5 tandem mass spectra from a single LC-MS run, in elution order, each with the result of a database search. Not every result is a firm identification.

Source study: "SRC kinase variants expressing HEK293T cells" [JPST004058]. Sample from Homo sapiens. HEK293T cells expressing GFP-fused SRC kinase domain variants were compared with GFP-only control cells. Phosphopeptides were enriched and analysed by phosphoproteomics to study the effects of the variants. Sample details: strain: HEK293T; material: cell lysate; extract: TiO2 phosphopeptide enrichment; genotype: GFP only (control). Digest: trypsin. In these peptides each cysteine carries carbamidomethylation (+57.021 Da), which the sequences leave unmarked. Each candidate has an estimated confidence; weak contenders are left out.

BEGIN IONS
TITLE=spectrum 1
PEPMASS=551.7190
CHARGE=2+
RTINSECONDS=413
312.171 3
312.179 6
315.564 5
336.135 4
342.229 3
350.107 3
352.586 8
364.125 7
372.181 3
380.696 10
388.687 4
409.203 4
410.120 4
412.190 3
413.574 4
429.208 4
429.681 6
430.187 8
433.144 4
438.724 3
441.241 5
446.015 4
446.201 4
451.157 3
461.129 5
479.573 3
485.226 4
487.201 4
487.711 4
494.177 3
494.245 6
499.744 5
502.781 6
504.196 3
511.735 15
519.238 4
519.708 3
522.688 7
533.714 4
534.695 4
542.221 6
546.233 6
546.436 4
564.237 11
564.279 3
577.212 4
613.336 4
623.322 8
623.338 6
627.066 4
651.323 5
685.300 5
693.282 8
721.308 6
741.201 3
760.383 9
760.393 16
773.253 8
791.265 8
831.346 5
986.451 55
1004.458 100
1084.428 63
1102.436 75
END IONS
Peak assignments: 312.171 y5-H3PO4^2 | 312.179 y2 | 364.125 b3-H2O | 380.696 y6-H3PO4^2 | 429.681 y6^2 | 451.157 b4-H3PO4 | 487.201 y7^2 | 564.237 b5-H3PO4 | 623.322 y5-H3PO4 | 693.282 b6-H3PO4 | 721.308 y5 | 760.383 y6-H3PO4 | 773.253 b6-H2O | 791.265 b6 | 1102.436 parent
Proposed peptide: EDHS(+79.97)LEHR
Probability correct: 99%

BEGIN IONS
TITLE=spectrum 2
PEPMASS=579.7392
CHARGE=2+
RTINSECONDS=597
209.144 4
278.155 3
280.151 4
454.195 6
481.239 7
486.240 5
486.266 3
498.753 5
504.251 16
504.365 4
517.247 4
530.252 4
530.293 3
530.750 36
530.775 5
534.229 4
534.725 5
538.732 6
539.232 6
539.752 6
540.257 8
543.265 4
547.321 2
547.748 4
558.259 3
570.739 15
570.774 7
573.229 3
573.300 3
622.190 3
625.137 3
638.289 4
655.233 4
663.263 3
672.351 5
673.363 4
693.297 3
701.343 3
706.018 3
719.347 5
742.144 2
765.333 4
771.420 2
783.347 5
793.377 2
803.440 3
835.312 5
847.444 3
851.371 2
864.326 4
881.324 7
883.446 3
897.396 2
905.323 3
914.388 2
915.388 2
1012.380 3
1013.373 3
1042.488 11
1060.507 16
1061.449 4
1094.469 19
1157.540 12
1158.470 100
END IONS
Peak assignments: 278.155 y2 | 486.240 y4-H2O | 504.251 y4 | 530.750 parent-H3PO4^2 | 570.739 parent-H2O^2 | 655.233 b5 | 783.347 b7-H3PO4 | 881.324 b7 | 905.323 y7 | 914.388 b8-H3PO4 | 915.388 b8-H3PO4 iso1 | 1012.380 b8 | 1158.470 parent
Proposed peptide: RPM(+15.99)SS(+79.97)PEMK
Probability correct: 75%
Runners-up: RPM(+15.99)S(+79.97)SPEMK 25%

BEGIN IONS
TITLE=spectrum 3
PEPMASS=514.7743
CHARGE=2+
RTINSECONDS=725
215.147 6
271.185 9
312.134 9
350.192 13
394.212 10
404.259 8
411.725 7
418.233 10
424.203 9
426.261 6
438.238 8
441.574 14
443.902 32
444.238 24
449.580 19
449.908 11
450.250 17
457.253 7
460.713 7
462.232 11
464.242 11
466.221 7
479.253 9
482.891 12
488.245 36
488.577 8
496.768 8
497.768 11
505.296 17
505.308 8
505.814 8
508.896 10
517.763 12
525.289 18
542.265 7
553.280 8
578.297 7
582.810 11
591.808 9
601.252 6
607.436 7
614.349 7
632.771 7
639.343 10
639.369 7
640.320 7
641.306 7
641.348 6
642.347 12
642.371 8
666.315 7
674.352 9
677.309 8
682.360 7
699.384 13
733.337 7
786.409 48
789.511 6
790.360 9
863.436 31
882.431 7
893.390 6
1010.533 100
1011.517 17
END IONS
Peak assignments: 350.192 y7^2 | 450.250 y9^2 | 505.296 y5 | 699.384 y7 | 786.409 y8 | 882.431 b9
Proposed peptide: EISGHTSGIK
Probability correct: 95%

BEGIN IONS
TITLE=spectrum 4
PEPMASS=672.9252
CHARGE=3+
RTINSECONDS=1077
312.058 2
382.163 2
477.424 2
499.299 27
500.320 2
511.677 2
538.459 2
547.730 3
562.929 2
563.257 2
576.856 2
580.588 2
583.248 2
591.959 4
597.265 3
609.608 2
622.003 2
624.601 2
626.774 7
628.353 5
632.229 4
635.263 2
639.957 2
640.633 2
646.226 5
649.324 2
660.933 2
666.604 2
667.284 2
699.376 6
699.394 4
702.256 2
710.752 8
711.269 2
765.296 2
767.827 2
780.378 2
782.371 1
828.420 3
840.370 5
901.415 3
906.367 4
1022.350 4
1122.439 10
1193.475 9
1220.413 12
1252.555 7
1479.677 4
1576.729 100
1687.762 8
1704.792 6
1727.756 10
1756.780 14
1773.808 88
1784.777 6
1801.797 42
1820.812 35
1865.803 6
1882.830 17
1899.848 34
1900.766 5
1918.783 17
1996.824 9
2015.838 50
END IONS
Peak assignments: 499.299 y4 | 511.677 b8^2 | 597.265 b5 | 628.353 y5 | 646.226 b11-H3PO4^2 | 699.376 y6 | 702.256 y11-NH3^2 | 710.752 y11^2 | 828.420 y7 | 1022.350 b8 | 1220.413 b10-H3PO4
Proposed peptide: (-17.03)-QAREES(+79.97)EES(+79.97)EAEPVQR
Probability correct: 90%

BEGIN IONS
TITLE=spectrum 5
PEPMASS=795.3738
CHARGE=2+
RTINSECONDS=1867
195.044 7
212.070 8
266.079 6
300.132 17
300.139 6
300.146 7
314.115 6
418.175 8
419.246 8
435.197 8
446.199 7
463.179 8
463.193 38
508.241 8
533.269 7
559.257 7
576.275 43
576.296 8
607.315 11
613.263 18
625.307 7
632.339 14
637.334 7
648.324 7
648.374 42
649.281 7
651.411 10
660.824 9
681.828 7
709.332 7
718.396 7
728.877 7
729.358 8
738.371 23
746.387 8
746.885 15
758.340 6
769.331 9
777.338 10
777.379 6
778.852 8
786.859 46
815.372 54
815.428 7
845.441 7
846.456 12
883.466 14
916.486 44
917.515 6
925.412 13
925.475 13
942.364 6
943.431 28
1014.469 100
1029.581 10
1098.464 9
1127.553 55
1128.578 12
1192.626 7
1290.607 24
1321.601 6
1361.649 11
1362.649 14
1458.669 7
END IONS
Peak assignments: 212.070 b2-NH3 | 300.132 b3 | 435.197 a4 | 463.193 b4 | 559.257 b5-NH3 | 576.275 b5 | 632.339 y11-H3PO4^2 | 648.374 y5 | 729.358 y12-H2O^2 | 746.387 parent-H3PO4^2 | 746.885 parent-H3PO4^2 iso1 | 758.340 b7-NH3 | 786.859 parent-NH3^2 | 815.372 y6 | 845.441 y7-H3PO4 | 916.486 y8-H3PO4 | 925.412 y7-H2O | 942.364 b8 | 943.431 y7 | 1014.469 y8 | 1029.581 y9-H3PO4 | 1127.553 y9 | 1192.626 y10-H3PO4 | 1290.607 y10 | 1361.649 y11 | 1362.649 y11 iso1 | 1458.669 y12-NH3
Proposed peptide: NNAYLAQS(+79.97)PQLYK
Probability correct: 99%